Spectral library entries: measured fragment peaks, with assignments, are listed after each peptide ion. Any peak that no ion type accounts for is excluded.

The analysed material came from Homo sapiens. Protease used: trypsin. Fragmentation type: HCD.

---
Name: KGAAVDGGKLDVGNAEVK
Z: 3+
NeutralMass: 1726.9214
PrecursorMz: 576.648
moz: [102.055, 129.102, 130.086, 147.113, 169.097, 186.124, 200.103, 230.077, 240.134, 246.181, 311.171, 328.198, 343.161, 427.266, 440.256, 449.261, 506.774, 542.290, 570.972, 593.824, 617.324, 651.339, 656.335, 716.394, 741.880, 784.430, 800.420, 831.420, 944.504]
relInt: [8, 100, 13, 21, 15, 7, 6, 7, 13, 20, 5, 4, 4, 6, 5, 7, 9, 8, 11, 7, 17, 4, 9, 12, 5, 8, 14, 20, 10]
label: ["immonium E", "y1-H2O", "y1-NH3", "y1", "b2-NH3", "b2", "internal-GAA", "internal-DGG", "b3-NH3", "y2", "b4-NH3", "b4", "internal-AVDG", "b5", "b10-H2O++", "b10++", "b11++", "b6", "precursor-NH3+++", "y12++", "y6", "y13++", "b8", "y7", "b16++", "b9", "y17++", "y8", "y9"]
Certainty: 0.99

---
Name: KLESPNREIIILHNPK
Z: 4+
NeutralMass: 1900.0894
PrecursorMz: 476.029
moz: [110.071, 129.102, 147.112, 199.180, 215.138, 217.081, 227.174, 243.133, 244.164, 248.137, 251.149, 252.108, 358.206, 365.193, 469.239, 471.776, 477.752, 495.266, 525.779, 534.293, 582.322, 590.835, 608.349, 647.376, 721.431, 722.427, 765.935, 829.462, 830.451]
relInt: [75, 100, 17, 44, 23, 8, 20, 15, 32, 21, 8, 53, 46, 26, 26, 30, 23, 76, 31, 77, 22, 66, 73, 23, 35, 38, 39, 9, 8]
label: ["immonium H", "y1-H2O", "y1", "internal-II-CO", "internal-LE-CO", "internal-ES", "internal-II", "internal-LE", "y2", "y4++", "internal-LH", "internal-HN", "y3", "internal-LHN", "b8-NH3++", "precursor-NH3++++", "b8++", "y4", "b9-NH3++", "b9++", "b10-NH3++", "b10++", "y5", "b11++", "y6", "y12++", "y13++", "b14++", "y14++"]
Certainty: 0.99

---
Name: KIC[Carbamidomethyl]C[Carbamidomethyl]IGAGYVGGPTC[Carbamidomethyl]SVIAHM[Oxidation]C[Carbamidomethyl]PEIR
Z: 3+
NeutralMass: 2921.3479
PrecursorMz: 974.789
moz: [133.043, 136.075, 175.119, 242.185, 288.202, 349.149, 402.215, 434.150, 447.714, 479.714, 514.296, 674.325, 757.365, 803.390, 811.888, 821.360, 843.885, 860.409, 868.914, 894.421, 900.904, 901.408, 953.449, 958.419, 965.456, 995.472, 1023.469, 1029.457, 1060.484, 1078.544, 1094.542, 1122.542, 1125.005, 1142.540, 1179.551, 1236.581, 1622.761, 1736.808]
relInt: [17, 27, 37, 15, 59, 14, 14, 52, 24, 23, 42, 62, 45, 27, 15, 27, 14, 27, 36, 100, 17, 21, 17, 55, 98, 20, 41, 88, 16, 61, 14, 44, 14, 41, 19, 33, 15, 28]
label: ["immonium C(cam)", "immonium Y", "y1", "b2", "y2", "internal-GAGY", "b3", "internal-IC[Carbamidomethyl]C[Carbamidomethyl]", "y7-CH4SO++", "y7++", "y4", "y5", "y6-CH4SO", "b7", "y14-CH4SO++", "y6", "y14++", "b8", "y16-CH4SO++", "y7-CH4SO", "y16++", "y16++ 13C", "precursor-CH4SO+++", "y7", "y8-CH4SO", "a9", "b9", "y8", "y19++", "y9-CH4SO", "a10", "b10", "b21++", "y9", "b11", "b12", "y14-CH4SO", "y16-CH4SO"]
Certainty: 0.99

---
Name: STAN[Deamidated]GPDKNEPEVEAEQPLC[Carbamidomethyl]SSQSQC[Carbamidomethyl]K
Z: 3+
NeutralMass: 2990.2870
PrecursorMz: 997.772
moz: [133.044, 161.093, 171.077, 173.093, 183.076, 183.149, 189.088, 201.088, 211.144, 227.103, 240.098, 242.114, 258.109, 300.155, 307.143, 326.172, 329.146, 371.175, 375.153, 435.203, 455.215, 458.192, 522.236, 597.760, 621.270, 650.296, 655.293, 670.802, 671.308, 735.329, 737.326, 762.334, 770.843, 772.345, 824.357, 984.388, 1015.433, 1097.468, 1177.505, 1194.526, 1241.527, 1305.574, 1322.589, 1340.596, 1451.635, 1469.638, 1522.670, 1540.686, 1669.720, 1797.781, 1798.788]
relInt: [3, 2, 7, 4, 4, 8, 4, 11, 5, 12, 6, 7, 6, 2, 14, 9, 7, 6, 4, 4, 9, 3, 15, 6, 4, 4, 5, 4, 4, 7, 10, 3, 4, 4, 22, 30, 30, 10, 4, 100, 11, 11, 9, 12, 10, 8, 5, 4, 5, 5, 7]
label: ["immonium C(cam)", "a2", "b2-H2O", "internal-TA", "internal-EA-H2O", "internal-PL-CO", "b2", "internal-EA", "internal-PL", "internal-EP", "internal-EQ-H2O", "b3-H2O", "internal-EQ", "internal-VEA", "y2", "internal-PEV", "internal-AEQ", "internal-PLC[Carbamidomethyl]", "b4", "y3", "internal-EPEV", "internal-EAEQ", "y4", "y10++", "b12++", "y5", "internal-PEVEAE", "b13++", "b13++ 13C", "b14++", "y6", "b15-NH3++", "b15++", "b8", "y7", "y8", "b10", "y9", "y10-NH3", "y10", "b12", "y11-NH3", "y11", "b13", "y12", "b14", "y13", "b15", "b16", "b17", "b17 13C"]
Certainty: 0.98

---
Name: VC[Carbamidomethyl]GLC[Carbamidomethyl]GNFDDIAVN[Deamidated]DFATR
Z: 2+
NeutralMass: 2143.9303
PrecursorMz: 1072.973
moz: [120.081, 133.043, 143.118, 158.093, 171.113, 175.119, 218.059, 232.111, 259.140, 260.106, 263.103, 274.122, 276.167, 317.128, 330.177, 331.143, 332.102, 347.203, 378.130, 449.167, 477.244, 479.170, 494.272, 592.275, 609.299, 706.313, 707.299, 724.326, 823.394, 894.432, 1007.516, 1122.543, 1237.572, 1384.644]
relInt: [13, 32, 8, 7, 6, 33, 32, 9, 15, 26, 7, 6, 10, 54, 8, 34, 16, 10, 10, 8, 7, 6, 100, 5, 99, 7, 11, 78, 19, 24, 21, 14, 8, 5]
label: ["immonium F", "immonium C(cam)", "internal-GL-CO", "y1-NH3", "internal-GL", "y1", "internal-C[Carbamidomethyl]G", "a2", "y2-NH3", "b2", "internal-FD", "internal-LC[Carbamidomethyl]", "y2", "b3", "y3-NH3", "internal-C[Carbamidomethyl]GL", "internal-C[Carbamidomethyl]GN", "y3", "internal-FDD", "internal-N[Deamidated]DFA", "y4-NH3", "internal-C[Carbamidomethyl]GNF", "y4", "y5-NH3", "y5", "y6-H2O", "y6-NH3", "y6", "y7", "y8", "y9", "y10", "y11", "y12"]
Certainty: 0.99